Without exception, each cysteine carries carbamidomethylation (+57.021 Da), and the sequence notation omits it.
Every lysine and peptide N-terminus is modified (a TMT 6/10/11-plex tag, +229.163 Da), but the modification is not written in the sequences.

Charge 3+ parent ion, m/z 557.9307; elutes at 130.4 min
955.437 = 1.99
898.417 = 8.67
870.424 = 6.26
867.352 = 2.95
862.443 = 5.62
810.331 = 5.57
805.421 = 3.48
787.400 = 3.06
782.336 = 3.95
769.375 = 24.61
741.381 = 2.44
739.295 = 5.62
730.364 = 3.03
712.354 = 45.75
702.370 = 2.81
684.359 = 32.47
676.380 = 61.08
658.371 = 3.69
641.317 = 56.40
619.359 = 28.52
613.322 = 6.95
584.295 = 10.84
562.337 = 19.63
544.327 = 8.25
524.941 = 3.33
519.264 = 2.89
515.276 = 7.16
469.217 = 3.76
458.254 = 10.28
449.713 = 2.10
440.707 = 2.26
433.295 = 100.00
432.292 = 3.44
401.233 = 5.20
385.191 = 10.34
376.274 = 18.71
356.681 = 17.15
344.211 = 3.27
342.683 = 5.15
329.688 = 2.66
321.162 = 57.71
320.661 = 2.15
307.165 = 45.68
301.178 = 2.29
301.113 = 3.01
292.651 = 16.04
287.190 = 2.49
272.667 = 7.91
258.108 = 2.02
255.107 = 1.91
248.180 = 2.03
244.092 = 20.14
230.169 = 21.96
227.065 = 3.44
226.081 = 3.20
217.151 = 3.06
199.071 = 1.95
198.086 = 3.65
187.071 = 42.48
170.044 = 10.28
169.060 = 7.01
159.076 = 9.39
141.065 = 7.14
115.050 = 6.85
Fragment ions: internal-GG 115.050, internal-GE-CO 159.076, internal-GE-H2O 169.060, internal-GE 187.071, y2++ 217.151, internal-GEG-H2O 226.081, tag ion 230.169, internal-GEG 244.092, internal-AGE 258.108, y3-H2O++ 272.667, b1+ 287.190, internal-GEGG 301.113, y4-H2O++ 301.178, y5-H2O++ 329.688, b2+ 344.211, y1+ 376.274, b3+ 401.233, y2+ 433.295, b4+ 458.254, b5+ 515.276, y3-H2O+ 544.327, y3+ 562.337, b6-H3PO4+ 584.295, y4+ 619.359, b7-H3PO4+ 641.317, y5-H2O+ 658.371, y5+ 676.380, b8-H3PO4+ 712.354, b7+ 739.295, b9-H3PO4+ 769.375, a8+ 782.336, y6+ 805.421, b8+ 810.331, y7+ 862.443, b9+ 867.352, b10-H3PO4+ 898.417, b11-H3PO4+ 955.437
Suggested sequence: GGGGGS[+79.9663]GAGEGGEGK
Conf.: 99%
Modifications: phosphorylation on S6
Molecular formula: C58[13C]8H109N18[15N]2O28P
Monoisotopic mass: 1670.7667 Da
Precursor error: +2.1 ppm
Share of listed intensity explained: 69%
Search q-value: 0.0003
Protein match: Uncharacterized protein (CHLRE_01g032150v5, A0A2K3E6T1)
Organism: Chlamydomonas reinhardtii
Stretches of unproven order: S6-G7

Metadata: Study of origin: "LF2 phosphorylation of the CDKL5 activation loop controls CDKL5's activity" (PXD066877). In terms of species, the sample is from Chlamydomonas reinhardtii. Digest: trypsin. Ion dissociation was performed by HCD.